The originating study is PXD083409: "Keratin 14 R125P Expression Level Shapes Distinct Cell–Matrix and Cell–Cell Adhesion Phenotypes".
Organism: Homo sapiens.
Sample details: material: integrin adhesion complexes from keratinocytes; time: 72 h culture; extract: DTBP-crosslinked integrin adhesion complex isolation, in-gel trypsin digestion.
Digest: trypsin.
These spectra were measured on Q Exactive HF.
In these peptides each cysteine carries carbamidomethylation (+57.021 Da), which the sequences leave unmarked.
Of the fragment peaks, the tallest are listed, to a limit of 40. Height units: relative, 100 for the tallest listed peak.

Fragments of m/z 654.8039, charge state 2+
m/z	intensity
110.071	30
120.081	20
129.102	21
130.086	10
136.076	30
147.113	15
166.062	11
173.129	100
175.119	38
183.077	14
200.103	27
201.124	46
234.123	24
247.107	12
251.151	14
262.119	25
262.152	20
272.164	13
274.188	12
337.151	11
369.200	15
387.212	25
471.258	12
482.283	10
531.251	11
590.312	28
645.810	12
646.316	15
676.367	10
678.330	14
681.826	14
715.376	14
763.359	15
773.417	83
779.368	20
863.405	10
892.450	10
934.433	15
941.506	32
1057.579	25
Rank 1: QCQLTFGPDSR
Chance of being right: 99%
PTMs: only the fixed ones | Elemental formula: C54H85N17O19S | Calculated mass: 1307.5928 Da | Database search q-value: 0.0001 | Protein: A disintegrin and metalloproteinase with thrombospondin motifs 4 (ADAMTS4, O75173) | Position in protein: 448-458 | Species: Homo sapiens | Neutral mass: 1307.593 Da | Residues whose order the peaks leave open: Q1-Q3, G7-D9
Matched peaks:
- 175.119: y1
- 120.081: Imm-F
- 262.152: y2
- 779.368: y7
- 646.316: prec-H2O++ 13C
- 678.330: y6
- 645.810: prec-H2O++
- 531.251: y5
- 892.450: y8